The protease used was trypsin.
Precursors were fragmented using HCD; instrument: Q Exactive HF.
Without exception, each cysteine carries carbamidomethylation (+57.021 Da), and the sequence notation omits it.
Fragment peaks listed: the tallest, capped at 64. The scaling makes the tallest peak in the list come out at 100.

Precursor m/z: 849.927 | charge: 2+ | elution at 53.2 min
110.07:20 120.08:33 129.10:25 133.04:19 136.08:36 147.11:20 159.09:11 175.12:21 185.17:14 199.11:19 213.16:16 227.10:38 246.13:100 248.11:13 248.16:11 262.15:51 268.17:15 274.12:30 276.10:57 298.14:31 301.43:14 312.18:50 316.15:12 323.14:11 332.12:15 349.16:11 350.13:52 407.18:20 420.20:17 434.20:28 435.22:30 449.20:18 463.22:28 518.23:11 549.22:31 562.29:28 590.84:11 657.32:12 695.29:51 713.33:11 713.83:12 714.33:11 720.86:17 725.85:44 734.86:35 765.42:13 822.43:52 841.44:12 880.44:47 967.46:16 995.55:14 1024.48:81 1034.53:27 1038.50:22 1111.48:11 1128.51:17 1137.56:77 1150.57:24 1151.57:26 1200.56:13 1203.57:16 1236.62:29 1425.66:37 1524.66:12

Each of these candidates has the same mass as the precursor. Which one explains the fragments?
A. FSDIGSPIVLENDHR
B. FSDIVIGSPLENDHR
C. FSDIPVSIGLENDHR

Option B. Matching the b and y ions to the spectrum gives 5 for A, 10 for B and 5 for C.

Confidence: secure
Labelled peaks: y1 = 175.12, y2 = 312.18, y7 = 880.44, y8 = 967.46, y9 = 1024.48, y10 = 1137.56, y11 = 1236.62, b3 = 350.13, b4 = 463.22, b5 = 562.29, b3-H2O = 332.12, a4 = 435.22, internal SDI-H2O = 298.14, internal SDI = 316.15, imm H = 110.07, imm F = 120.08